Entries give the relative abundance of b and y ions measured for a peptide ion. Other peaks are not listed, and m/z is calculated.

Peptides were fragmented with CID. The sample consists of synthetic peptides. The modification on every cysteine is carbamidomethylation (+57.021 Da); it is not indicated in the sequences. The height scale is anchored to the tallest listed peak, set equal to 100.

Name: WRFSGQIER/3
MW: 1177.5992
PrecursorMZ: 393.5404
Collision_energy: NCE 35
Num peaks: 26
152.584 1 y2^2
172.097 1 b2^2
175.119 11 y1
209.126 17 y3^2
245.632 1 b3^2
273.156 8 y4^2
289.148 5 b4^2
301.666 3 y5^2
304.162 57 y2
317.658 10 b5^2
343.188 6 b2
345.182 2 y6^2
417.246 100 y3
418.717 27 y7^2
438.230 14 b7^2
490.256 3 b3
496.767 67 y8^2
502.751 15 b8^2
545.304 8 y4
577.288 7 b4
602.326 6 y5
634.310 12 b5
689.358 2 y6
762.368 15 b6
836.426 1 y7
875.452 1 b7

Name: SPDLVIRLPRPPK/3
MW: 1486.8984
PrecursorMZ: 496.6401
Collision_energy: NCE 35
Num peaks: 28
147.113 1 y1
185.092 6 b2
244.166 1 y2
249.163 1 y4^2
297.690 1 y5^2
300.119 10 b3
341.218 1 y3
354.232 1 y6^2
391.232 8 b7^2
413.203 5 b4
432.282 4 y7^2
447.774 6 b8^2
488.824 14 y8^2
496.300 1 b9^2
497.319 1 y4
512.271 2 b5
538.359 23 y9^2
574.351 4 b10^2
594.901 31 y10^2
622.877 2 b11^2
625.356 1 b6
652.414 100 y11^2
671.404 1 b12^2
700.940 12 y12^2
707.456 2 y6
781.457 1 b7
863.557 1 y7
894.541 1 b8

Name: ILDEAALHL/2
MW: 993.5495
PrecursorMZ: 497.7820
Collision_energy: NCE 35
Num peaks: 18
227.145 26 y4^2
227.175 26 b2
269.161 6 y2
342.202 7 b3
382.245 5 y3
384.698 1 y7^2
432.235 23 b8^2
441.240 3 y8^2
453.282 13 y4
471.245 6 b4
524.319 12 y5
542.282 6 b5
613.319 3 b6
653.362 9 y6
726.403 4 b7
768.389 100 y7
863.462 4 b8
881.473 7 y8

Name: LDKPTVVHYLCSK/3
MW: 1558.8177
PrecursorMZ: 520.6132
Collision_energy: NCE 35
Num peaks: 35
147.113 1 y1
179.110 1 b3^2
229.118 3 b2
234.145 1 y2
254.133 1 y4^2
278.160 1 b5^2
335.665 1 y5^2
357.213 2 b3
377.229 1 b7^2
394.175 3 y3
404.195 19 y6^2
445.758 9 b8^2
453.729 6 y7^2
454.266 6 b4
503.263 10 y8^2
507.260 10 y4
553.787 3 y9^2
555.314 1 b5
583.832 1 b10^2
602.313 100 y10^2
654.382 6 b6
663.847 2 b11^2
666.361 28 y11^2
670.323 24 y5
707.363 4 b12^2
723.874 17 y12^2
753.451 9 b7
807.382 11 y6
890.509 1 b8
906.450 3 y7
1005.519 1 y8
1053.573 1 b9
1106.566 1 y9
1166.657 1 b10
1203.619 1 y10

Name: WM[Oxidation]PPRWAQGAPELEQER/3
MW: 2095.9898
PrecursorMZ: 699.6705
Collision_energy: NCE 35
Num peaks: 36
281.135 1 y4^2
304.162 1 y2
334.122 8 b2
431.175 1 b3
432.220 2 y3
435.708 1 b6^2
450.725 13 y7^2
471.226 2 b7^2
486.243 1 y8^2
514.754 1 y9^2
528.228 1 b4
535.255 2 b8^2
561.263 2 y4
563.766 1 b9^2
599.285 16 b10^2
674.347 3 y5
684.329 4 b5
707.341 1 y12^2
712.332 1 b12^2
768.874 1 b13^2
803.389 1 y6
833.396 2 b14^2
833.918 3 y14^2
870.408 1 b6
882.445 100 y15^2
897.425 1 b15^2
900.442 16 y7
955.963 1 y16^2
961.946 1 b16^2
971.479 1 y8
1028.501 2 y9
1069.504 1 b8
1126.525 1 b9
1156.559 1 y10
1197.562 3 b10
1227.596 1 y11

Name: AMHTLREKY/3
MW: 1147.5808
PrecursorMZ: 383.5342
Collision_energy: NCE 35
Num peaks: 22
182.081 4 y1
203.085 7 b2
221.099 1 b4^2
298.164 1 y4^2
310.176 7 y2
340.144 4 b3
354.706 3 y5^2
355.692 2 b6^2
405.229 17 y6^2
420.213 2 b7^2
439.219 1 y3
441.191 1 b4
473.759 100 y7^2
484.261 13 b8^2
539.279 10 y8^2
554.276 1 b5
595.320 1 y4
708.404 1 y5
710.377 1 b6
809.452 2 y6
839.419 1 b7
946.510 1 y7

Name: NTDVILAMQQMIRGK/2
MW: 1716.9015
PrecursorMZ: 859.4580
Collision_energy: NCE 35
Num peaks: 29
331.125 17 b3
360.235 18 y3
430.193 26 b4
473.319 15 y4
496.262 3 y8^2
543.277 17 b5
588.323 7 y10^2
604.360 24 y5
644.865 15 y11^2
656.361 13 b6
694.399 30 y12^2
727.398 24 b7
732.419 35 y6
751.913 18 y13^2
757.895 7 b13^2
786.405 14 b14^2
802.437 19 y14^2
986.498 6 b9
991.518 79 y8
1062.555 100 y9
1114.556 10 b10
1175.639 87 y10
1245.597 11 b11
1288.723 40 y11
1358.681 5 b12
1387.791 6 y12
1502.818 4 y13
1514.782 11 b13
1571.803 4 b14